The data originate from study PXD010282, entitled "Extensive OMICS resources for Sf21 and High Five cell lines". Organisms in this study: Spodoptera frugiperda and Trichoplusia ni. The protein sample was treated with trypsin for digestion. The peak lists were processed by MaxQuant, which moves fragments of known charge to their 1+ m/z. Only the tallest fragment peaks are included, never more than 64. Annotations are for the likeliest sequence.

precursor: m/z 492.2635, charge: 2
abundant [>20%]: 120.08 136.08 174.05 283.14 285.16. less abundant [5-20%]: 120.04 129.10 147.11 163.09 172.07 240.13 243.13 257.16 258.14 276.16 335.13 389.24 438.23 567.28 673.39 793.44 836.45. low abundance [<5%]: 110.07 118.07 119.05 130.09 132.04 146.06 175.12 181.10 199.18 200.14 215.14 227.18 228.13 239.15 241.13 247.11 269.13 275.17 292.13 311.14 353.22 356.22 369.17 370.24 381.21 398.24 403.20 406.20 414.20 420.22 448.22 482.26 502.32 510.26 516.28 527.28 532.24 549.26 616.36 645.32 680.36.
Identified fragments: y1 (147.11) | y2 (276.16) | y3 (389.24) | y4 (502.32) | y5 (616.36) | y6 (673.39) | y7 (836.45) | b2 (311.14) | y1-H2O (129.10) | y1-NH3 (130.09) | y2-H2O (258.14) | a2 (283.14) | internal GN (172.07) | internal LL-CO (199.18) | internal NL-CO (200.14) | internal LE-CO (215.14) | internal LL (227.18) | internal NL (228.13) | internal LE (243.13) | internal GNL (285.16) | internal YGN (335.13) | internal LLE (356.22) | internal GNLL (398.24) | internal YGNL (448.22) | imm. F (120.08) | imm. Y (136.08)
Call: FYGNLLEK - firm, 99%
Mods: none
Molecular formula: C47H70N10O13
Calculated monoisotopic mass: 982.5124 Da
Precursor mass error: +0.1 ppm
Share of listed intensity explained: 69%
Bond coverage: 7 of 7
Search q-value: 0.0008
Neutral mass: 982.512 Da
Order not fixed by the main ion series: none